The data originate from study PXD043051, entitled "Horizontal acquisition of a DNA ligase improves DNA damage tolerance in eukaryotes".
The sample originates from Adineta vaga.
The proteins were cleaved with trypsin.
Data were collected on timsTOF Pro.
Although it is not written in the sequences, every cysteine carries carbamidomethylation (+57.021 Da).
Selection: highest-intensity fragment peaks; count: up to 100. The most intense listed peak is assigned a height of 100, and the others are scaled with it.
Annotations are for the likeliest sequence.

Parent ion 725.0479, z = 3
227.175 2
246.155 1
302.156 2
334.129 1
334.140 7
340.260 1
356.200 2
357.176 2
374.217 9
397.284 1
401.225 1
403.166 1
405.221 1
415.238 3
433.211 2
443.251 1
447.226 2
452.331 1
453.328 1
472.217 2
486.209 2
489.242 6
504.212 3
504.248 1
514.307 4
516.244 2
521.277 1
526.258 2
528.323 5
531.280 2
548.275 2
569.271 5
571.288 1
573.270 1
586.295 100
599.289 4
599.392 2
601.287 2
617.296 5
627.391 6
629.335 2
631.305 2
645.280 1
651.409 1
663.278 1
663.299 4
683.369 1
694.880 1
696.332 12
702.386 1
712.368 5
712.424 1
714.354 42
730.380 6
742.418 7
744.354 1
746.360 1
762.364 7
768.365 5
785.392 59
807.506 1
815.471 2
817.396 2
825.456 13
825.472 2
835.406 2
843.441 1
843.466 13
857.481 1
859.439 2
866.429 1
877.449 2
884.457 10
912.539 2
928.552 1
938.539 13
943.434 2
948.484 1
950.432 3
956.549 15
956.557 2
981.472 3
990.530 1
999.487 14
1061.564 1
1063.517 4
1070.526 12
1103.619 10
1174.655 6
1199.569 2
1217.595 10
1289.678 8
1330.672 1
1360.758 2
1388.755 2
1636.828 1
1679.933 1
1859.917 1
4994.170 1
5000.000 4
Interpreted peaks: 227.18 (b2), 246.16 (y2), 302.16 (int IGM), 334.14 (int FAD), 340.26 (b3), 357.18 (int ADVA), 374.22 (y3), 397.28 (b4), 401.23 (int IGMV), 403.17 (int GMVD), 415.24 (int LIGM), 433.21 (int FADV), 447.23 (int IFAD), 472.22 (y4-17), 489.24 (y4), 528.32 (b5), 569.27 (y5-17), 586.30 (y5), 599.39 (a6), 627.39 (b6), 714.35 (y6), 742.42 (b7), 768.37 (y7-17), 785.39 (y7), 815.47 (a8), 825.46 (b8-18), 843.47 (b8), 884.46 (y8), 928.55 (a9), 938.54 (b9-18), 956.55 (b9), 981.47 (y9-18), 999.49 (y9), 1070.53 (y10), 1103.62 (b10), 1174.66 (b11), 1217.60 (y11), 1289.68 (b12), 1330.67 (y12), 1360.76 (a13), 1388.76 (b13)
Sequence: ILIGMVDTIFADVAQPDQAR
Confidence in the match: 99%
Elemental formula: C96H157N25O30S; Intensity explained: 76%; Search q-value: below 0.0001; Neutral mass: 2172.122 Da